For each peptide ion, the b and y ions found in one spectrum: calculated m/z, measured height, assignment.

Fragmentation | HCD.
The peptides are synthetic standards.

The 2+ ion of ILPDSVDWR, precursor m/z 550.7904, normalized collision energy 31
```
- 175.119 | 4 y1
- 227.175 | 17 b2
- 361.198 | 66 y2
- 437.706 | 87 y7++
- 476.225 | 9 y3
- 494.248 | 3 y8++
- 575.294 | 5 y4
- 662.326 | 45 y5
- 777.353 | 39 y6
- 874.405 | 100 y7
- 987.489 | 2 y8
```

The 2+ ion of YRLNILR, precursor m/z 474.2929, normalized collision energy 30
```
- 175.119 | 100 y1
- 274.153 | 3 b4++
- 288.203 | 8 y2
- 320.172 | 15 b2
- 330.695 | 4 b5++
- 392.761 | 9 y6++
- 401.287 | 8 y3
- 433.256 | 1 b3
- 515.330 | 21 y4
- 547.299 | 24 b4
- 628.414 | 77 y5
- 660.383 | 57 b5
- 773.467 | 63 b6
```

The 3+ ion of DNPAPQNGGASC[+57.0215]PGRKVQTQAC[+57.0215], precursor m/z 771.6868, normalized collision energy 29
```
- 179.048 | 16 y1
- 230.077 | 28 b2
- 250.086 | 4 y2
- 327.130 | 22 b3
- 398.167 | 11 b4
- 479.192 | 2 y4
- 696.330 | 3 y12++
- 760.359 | 4 y14++
- 788.870 | 6 y15++
- 834.414 | 6 y7
- 845.891 | 17 y16++
- 909.920 | 7 y17++
- 917.934 | 2 b18++
- 958.447 | 100 y18++
- 993.965 | 10 y19++
- 1042.492 | 12 y20++
- 1144.589 | 3 y10
```